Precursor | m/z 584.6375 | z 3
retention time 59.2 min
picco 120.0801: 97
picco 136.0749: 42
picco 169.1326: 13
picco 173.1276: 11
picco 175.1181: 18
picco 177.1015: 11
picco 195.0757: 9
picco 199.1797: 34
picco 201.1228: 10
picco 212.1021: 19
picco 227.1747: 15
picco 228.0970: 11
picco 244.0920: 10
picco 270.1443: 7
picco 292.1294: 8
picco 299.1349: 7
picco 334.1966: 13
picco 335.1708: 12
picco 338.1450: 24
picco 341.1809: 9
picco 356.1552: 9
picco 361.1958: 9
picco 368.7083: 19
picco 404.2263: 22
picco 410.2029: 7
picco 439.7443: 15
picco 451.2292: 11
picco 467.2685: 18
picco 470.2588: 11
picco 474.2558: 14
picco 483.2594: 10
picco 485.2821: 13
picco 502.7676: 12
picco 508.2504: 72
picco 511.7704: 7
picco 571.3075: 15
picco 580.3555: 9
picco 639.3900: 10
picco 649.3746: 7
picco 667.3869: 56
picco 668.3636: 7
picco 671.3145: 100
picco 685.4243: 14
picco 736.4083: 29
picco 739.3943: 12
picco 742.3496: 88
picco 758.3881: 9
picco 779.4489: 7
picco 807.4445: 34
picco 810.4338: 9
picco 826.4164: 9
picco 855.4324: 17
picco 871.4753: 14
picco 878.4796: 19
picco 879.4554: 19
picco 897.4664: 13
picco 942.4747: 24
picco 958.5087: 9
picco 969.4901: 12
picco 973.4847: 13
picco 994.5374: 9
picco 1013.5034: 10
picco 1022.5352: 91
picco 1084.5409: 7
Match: IINEPTAASLAYGFER - 0.99
Modifications: none; Chemical formula: C79H122N20O25; Monoisotopic mass: 1750.8890 Da; Share of listed intensity explained: 51%; Stretches of unproven order: N3-E4, P5-T6, F14-E15
Fragment assignments: 120.0801 -> F immonium, 136.0749 -> Y immonium, 173.1276 -> int. SL-CO, 175.1181 -> y1, 199.1797 -> a2, 201.1228 -> int. SL, 227.1747 -> b2, 244.0920 -> int. NE, 270.1443 -> int. PTA, 292.1294 -> int. AYG, 341.1809 -> int. PTAA, 451.2292 -> y3, 470.2588 -> b4, 508.2504 -> y4, 668.3636 -> b6, 671.3145 -> y5, 739.3943 -> b7, 742.3496 -> y6, 810.4338 -> b8, 855.4324 -> y7, 879.4554 -> b9-H2O, 897.4664 -> b9, 942.4747 -> y8, 1013.5034 -> y9, 1084.5409 -> y10

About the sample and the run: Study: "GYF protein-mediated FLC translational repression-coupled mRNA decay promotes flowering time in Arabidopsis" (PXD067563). Organism of origin: Arabidopsis thaliana. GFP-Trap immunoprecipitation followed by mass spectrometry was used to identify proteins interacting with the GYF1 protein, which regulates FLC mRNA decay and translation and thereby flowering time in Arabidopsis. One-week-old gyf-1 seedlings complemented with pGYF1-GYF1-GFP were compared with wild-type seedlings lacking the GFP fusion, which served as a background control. The sample: material: seedlings; time: 1 week old; genotype: wild type; treatment: GFP-Trap pull-down; extract: GFP-Trap immunoprecipitate, on-bead digest. Protease: trypsin. Instrument: Orbitrap Eclipse; fragmentation: HCD.